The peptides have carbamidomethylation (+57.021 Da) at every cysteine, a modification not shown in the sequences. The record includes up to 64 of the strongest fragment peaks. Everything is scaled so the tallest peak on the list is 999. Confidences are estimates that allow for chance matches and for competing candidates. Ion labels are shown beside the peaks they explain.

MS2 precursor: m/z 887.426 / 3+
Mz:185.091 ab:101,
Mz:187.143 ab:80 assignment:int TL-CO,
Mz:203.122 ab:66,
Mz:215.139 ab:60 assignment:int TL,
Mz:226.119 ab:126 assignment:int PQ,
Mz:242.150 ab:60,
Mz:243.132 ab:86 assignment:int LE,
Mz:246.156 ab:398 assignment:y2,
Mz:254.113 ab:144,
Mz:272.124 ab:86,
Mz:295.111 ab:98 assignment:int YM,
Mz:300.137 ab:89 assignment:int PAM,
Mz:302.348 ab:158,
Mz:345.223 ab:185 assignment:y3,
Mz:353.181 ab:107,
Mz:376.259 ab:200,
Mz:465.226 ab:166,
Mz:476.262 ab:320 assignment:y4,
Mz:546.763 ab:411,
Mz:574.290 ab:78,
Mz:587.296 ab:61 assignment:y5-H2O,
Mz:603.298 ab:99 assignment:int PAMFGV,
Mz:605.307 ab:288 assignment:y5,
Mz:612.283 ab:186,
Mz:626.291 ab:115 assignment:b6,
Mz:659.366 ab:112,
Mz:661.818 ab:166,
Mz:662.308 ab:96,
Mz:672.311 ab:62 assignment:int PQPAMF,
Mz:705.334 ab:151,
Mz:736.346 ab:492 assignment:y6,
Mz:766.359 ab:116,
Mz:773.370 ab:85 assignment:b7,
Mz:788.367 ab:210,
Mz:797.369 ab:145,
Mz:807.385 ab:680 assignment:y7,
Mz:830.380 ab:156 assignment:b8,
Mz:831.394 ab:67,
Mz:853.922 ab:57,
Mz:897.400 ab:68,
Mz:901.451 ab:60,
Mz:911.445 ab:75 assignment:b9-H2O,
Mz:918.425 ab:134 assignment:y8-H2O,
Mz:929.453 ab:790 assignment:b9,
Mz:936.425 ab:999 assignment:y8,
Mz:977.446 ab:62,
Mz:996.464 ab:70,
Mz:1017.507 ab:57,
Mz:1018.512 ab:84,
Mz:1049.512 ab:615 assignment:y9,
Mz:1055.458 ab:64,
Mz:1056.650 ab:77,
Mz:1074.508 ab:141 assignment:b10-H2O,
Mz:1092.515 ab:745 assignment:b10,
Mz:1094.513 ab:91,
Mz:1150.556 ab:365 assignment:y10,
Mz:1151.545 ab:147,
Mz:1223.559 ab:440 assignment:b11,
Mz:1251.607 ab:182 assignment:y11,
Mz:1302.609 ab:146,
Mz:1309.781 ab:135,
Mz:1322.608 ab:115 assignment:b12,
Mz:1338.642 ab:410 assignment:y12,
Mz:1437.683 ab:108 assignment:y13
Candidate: TPQPAMFGVYMVSTTLEAMEMVAR (0.95)
Bond coverage: 17 of 23; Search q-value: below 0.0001

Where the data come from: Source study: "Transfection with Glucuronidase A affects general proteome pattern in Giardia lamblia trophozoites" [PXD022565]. The sample derives from Giardia duodenalis assemblage B. Experimental condition: strain: WBC6; material: trophozoites; genotype: wild type (untransfected); medium: modified TYI-S-33. Protease used: trypsin. Instrument = Q Exactive HF; fragmentation = HCD.